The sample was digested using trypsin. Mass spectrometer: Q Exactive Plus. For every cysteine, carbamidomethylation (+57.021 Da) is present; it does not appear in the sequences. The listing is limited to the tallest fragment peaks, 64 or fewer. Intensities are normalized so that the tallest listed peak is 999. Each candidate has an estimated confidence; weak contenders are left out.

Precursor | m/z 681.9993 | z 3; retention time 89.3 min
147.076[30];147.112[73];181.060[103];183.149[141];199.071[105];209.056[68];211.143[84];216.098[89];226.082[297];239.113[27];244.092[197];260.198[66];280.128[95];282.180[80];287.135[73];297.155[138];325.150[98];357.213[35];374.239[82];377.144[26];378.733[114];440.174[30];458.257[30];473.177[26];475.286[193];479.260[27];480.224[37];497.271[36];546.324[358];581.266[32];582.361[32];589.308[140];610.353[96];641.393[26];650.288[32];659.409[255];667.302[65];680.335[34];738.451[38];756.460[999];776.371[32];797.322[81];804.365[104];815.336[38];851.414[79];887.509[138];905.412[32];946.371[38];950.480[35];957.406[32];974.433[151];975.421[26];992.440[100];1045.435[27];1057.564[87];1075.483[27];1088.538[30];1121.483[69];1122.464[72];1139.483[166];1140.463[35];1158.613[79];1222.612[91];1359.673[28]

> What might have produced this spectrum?
ENVDNLHTSM[+15.9949]MPLATNLK (0.99)

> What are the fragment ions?
y1 (147.112); y2 (260.198); y3 (374.239); y4 (475.286); y5 (546.324); y6 (659.409); y7 (756.460); y7++ (378.733); y8 (887.509); y11 (1222.612); y12 (1359.673); y12++ (680.335); y15++ (851.414); b2 (244.092); y3-NH3 (357.213); y4-NH3 (458.257); y6-H2O (641.393); y7-H2O (738.451); y10-CH4SO (1057.564); y11-CH4SO (1158.613); b2-H2O (226.082); b3-H2O (325.150); b4-H2O (440.174); b6-H2O (667.302); b7-H2O (804.365); b8-H2O (905.412); b9-H2O (992.440); b10-H2O (1139.483); b10-NH3 (1140.463); a2 (216.098); PL-CO internal (183.149); PL internal (211.143); HT internal (239.113); PLA internal (282.180); ATN internal (287.135); HTSM[+15.9949] internal (473.177); PLATN internal (497.271); PLATNL internal (610.353)

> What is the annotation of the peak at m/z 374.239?
The ion observed at m/z 374.239 is y3. It represents the last 3 residues (NLK), charge 1+.

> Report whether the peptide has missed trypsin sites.
Missed cleavages: none.